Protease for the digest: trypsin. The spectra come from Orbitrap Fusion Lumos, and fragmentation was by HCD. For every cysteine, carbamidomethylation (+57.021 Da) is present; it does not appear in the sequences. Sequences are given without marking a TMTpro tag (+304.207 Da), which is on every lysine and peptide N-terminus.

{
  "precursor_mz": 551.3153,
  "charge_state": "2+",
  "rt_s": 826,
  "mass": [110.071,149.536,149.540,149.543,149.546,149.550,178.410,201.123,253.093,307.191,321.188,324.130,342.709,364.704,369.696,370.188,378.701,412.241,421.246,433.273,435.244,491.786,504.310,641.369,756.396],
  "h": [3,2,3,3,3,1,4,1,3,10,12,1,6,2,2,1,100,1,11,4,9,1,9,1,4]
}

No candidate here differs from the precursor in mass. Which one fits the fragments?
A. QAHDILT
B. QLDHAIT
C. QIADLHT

The answer is A.

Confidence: almost certain
Fragment matches: 378.701 b4++, 435.244 b5++, 504.310 b2+, 433.273 b1+, 756.396 b4+, 110.071 imm. H, 253.093 internal HD, 369.696 b4-H2O++, 641.369 b3+, 370.188 b4-NH3++, 491.786 b6++, 324.130 internal AHD